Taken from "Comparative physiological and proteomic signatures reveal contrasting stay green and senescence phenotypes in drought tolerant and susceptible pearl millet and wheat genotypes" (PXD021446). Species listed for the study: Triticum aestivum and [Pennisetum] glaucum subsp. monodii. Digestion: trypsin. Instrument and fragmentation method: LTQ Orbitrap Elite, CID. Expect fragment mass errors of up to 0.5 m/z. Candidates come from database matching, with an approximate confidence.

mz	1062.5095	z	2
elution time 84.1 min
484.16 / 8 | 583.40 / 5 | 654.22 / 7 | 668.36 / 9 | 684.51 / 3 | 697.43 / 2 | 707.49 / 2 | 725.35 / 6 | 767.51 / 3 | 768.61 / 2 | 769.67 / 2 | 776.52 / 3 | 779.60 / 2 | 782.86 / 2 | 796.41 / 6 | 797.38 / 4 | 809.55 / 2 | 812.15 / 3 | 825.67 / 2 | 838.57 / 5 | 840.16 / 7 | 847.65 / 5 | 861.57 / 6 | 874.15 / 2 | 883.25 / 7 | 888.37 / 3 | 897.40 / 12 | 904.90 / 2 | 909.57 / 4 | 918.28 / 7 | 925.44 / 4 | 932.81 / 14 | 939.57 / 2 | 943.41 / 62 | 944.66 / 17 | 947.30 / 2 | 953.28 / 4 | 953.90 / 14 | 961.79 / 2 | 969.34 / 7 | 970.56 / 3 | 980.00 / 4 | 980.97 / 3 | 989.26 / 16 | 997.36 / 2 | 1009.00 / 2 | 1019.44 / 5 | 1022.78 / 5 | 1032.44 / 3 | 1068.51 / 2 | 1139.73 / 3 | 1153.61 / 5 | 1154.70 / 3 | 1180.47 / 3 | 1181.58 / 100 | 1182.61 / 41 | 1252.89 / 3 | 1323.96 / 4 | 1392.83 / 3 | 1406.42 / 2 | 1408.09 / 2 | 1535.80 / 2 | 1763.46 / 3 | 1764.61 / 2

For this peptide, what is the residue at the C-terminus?
It is glutamate (E).

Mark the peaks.
b6 (668.36) | a7 (697.43) | b7 (725.35) | y10-18 (925.44) | y10 (943.41) | b19^2 (953.90) | b9 (969.34) | b20^2 (989.26) | b10 (1068.51) | a11 (1153.61) | b11 (1181.58) | b11 M+1 (1182.61) | b15 (1535.80)

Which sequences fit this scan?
{"LDRPADGDEVIPGAEEVAAAE": 0.99}

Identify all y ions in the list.
y10.

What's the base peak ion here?
m/z: 1181.58 | Ion: b11 | Description: the first 11 residues (LDRPADGDEVI), charge 1+

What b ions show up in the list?
b6, b7, b9, b10, b11, b15, b19 and b20.

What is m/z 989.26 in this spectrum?
The signal at m/z 989.26 is annotated b20^2: the first 20 residues (LDRPADGDEVIPGAEEVAAA), charge 2+.